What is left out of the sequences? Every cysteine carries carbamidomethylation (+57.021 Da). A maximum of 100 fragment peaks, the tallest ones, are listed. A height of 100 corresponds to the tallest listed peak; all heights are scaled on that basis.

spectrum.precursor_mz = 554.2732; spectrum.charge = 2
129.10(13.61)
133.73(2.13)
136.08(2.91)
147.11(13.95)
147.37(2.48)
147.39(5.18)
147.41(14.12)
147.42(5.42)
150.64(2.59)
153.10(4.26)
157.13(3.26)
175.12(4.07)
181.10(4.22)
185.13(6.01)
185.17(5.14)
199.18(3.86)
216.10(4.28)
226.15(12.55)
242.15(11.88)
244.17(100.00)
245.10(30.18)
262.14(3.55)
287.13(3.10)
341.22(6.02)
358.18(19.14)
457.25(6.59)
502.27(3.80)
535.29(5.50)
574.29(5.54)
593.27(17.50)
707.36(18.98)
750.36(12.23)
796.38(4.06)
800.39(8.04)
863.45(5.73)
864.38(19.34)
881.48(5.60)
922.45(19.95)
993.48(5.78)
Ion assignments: 147.11 -> y1 | 244.17 -> y2 | 750.36 -> y6 | 863.45 -> y7 | 245.10 -> b2 | 358.18 -> b3 | 457.25 -> b4 | 864.38 -> b7 | 129.10 -> y1-H2O | 226.15 -> y2-H2O | 181.10 -> b2-CH4SO | 136.08 -> Y immonium
Possible sequences:
  PM(ox)IVEYDPK (90%)
  P(ox)MIVEYDPK (5%)
Modifications: oxidation on M2
Formula: C50H78N10O16S
Intensity explained: 57%

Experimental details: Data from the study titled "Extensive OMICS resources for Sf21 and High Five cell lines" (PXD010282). Organisms in this study: Spodoptera frugiperda and Trichoplusia ni. Sample details: strain: High Five; material: cells; extract: tryptic peptides, high pH reversed-phase prefractionated; method: MaxQuant Andromeda peak list, HCD FTMS. Cleavage enzyme: trypsin. Peaks come from MaxQuant's processed lists, in which most multiply charged fragments are given as 1+.